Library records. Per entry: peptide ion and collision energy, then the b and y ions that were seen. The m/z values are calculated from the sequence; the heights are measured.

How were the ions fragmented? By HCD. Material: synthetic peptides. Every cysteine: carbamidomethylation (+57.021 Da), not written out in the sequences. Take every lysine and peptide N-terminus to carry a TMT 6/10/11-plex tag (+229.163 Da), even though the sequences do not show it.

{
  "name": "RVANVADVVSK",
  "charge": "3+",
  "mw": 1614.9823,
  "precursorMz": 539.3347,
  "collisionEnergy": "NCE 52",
  "peakList": [[193.6393,250,"b1 2+"],[243.1735,40,"b2 2+"],[278.6920,90,"b3 2+"],[335.7135,709,"b4 2+"],[376.2757,460,"y1"],[385.2477,220,"b5 2+"],[386.2713,250,"b1"],[420.7663,180,"b6 2+"],[463.3078,999,"y2"],[478.2798,769,"b7 2+"],[556.3768,90,"b3"],[562.3762,310,"y3"],[661.4446,60,"y4"],[670.4198,360,"b4"],[769.4882,60,"b5"],[776.4716,30,"y5"],[840.5253,40,"b6"],[847.5087,10,"y6"],[955.5522,290,"b7"]]
}

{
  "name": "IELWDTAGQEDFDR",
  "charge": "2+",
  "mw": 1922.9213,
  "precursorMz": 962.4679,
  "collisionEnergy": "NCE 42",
  "peakList": [[175.1190,969,"y1"],[290.1459,80,"y2"],[343.2543,490,"b1"],[437.2143,649,"y3"],[472.2969,999,"b2"],[552.2413,150,"y4"],[585.3809,350,"b3"],[681.2839,30,"y5"],[771.4603,70,"b4"],[809.3424,20,"y6"],[866.3639,50,"y7"],[886.4872,260,"b5"],[937.4010,40,"y8"],[987.5349,50,"b6"],[1038.4487,220,"y9"],[1058.5720,20,"b7"],[1115.5934,30,"b8"],[1153.4756,30,"y10"],[1339.5549,30,"y11"],[1452.6390,30,"y12"],[1581.6816,10,"y13"]]
}

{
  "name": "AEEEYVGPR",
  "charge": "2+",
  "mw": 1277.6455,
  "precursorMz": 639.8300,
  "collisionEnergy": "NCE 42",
  "peakList": [[175.1190,150,"y1"],[272.1717,110,"y2"],[301.2073,170,"b1"],[329.1932,130,"y3"],[428.2616,80,"y4"],[430.2499,200,"b2"],[559.2925,310,"b3"],[591.3250,330,"y5"],[688.3351,999,"b4"],[720.3675,200,"y6"],[849.4101,180,"y7"],[851.3984,699,"b5"],[950.4669,190,"b6"],[978.4527,150,"y8"],[1007.4883,100,"b7"]]
}

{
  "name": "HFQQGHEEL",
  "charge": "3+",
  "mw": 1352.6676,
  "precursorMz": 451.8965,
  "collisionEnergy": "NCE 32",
  "peakList": [[132.1019,220,"y1"],[184.1182,110,"b1 2+"],[257.6524,40,"b2 2+"],[261.1445,20,"y2"],[321.6817,200,"b3 2+"],[367.2291,999,"b1"],[385.7110,70,"b4 2+"],[414.2217,210,"b5 2+"],[482.7512,599,"b6 2+"],[494.2302,10,"y8 2+"],[514.2975,330,"b2"],[527.2460,50,"y4"],[547.2725,290,"b7 2+"],[584.2675,60,"y5"],[611.7938,140,"b8 2+"],[642.3561,160,"b3"],[712.3260,40,"y6"],[770.4147,110,"b4"],[827.4362,310,"b5"]]
}